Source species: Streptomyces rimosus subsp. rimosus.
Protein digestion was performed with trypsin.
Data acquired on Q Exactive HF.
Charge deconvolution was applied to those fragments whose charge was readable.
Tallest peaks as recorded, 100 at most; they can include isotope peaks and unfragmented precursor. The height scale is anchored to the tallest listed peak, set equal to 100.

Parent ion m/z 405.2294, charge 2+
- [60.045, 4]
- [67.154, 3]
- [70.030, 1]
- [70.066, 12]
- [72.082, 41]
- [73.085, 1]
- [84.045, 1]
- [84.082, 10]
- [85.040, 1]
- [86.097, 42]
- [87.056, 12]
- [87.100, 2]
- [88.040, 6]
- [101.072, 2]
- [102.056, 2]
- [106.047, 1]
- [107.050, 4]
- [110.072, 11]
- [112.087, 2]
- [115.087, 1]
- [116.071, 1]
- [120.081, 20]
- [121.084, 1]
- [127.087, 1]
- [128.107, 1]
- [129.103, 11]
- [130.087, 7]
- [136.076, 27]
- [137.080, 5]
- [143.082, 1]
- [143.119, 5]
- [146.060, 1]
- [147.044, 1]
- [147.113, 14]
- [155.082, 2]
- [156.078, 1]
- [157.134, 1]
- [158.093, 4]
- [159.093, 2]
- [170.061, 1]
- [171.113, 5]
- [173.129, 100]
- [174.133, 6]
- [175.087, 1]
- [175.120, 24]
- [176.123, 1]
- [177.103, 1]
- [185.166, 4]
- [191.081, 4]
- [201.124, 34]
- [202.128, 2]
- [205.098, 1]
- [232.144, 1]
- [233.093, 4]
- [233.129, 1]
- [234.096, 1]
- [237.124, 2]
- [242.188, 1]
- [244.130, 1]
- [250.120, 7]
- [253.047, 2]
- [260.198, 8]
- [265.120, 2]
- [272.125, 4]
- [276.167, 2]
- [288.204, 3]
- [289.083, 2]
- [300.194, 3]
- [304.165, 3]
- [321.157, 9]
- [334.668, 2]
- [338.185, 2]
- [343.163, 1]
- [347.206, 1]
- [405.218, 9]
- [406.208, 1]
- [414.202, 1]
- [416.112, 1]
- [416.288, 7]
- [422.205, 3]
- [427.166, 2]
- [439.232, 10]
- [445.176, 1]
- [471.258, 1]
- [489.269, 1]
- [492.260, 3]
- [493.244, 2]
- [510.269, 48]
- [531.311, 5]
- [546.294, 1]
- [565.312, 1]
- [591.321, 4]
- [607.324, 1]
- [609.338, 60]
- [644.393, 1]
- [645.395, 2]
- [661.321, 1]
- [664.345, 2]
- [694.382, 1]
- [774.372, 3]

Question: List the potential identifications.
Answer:
- SLVATYR (95%)

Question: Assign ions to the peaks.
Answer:
173.129	a2
609.338	y5
510.269	y4
86.097	imm. L/I
72.082	imm. V
201.124	b2
136.076	imm. Y
175.120	y1
439.232	y3
321.157	y2-NH3
174.133	a2 M+1
137.080	imm. Y M+1
171.113	int(VA)
143.119	int(VA-CO)
158.093	y1-NH3
591.321	y5-H2O
60.045	a1
422.205	y3-NH3
492.260	y4-H2O
300.194	b3
338.185	y2
112.087	imm. R-NH3
265.120	int(TY)
237.124	int(TY-CO)
493.244	y4-NH3
87.100	imm. L/I M+1
202.128	b2 M+1
73.085	imm. V M+1
176.123	y1 M+1

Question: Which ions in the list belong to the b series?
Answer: b2 and b3.

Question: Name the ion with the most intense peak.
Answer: mz=173.129; ion=a2; description=the first 2 residues (SL), charge 1+, minus CO

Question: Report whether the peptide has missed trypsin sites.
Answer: None were missed.

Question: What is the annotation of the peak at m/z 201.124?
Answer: That peak, m/z 201.124, is b2: the first 2 residues (SL), charge 1+.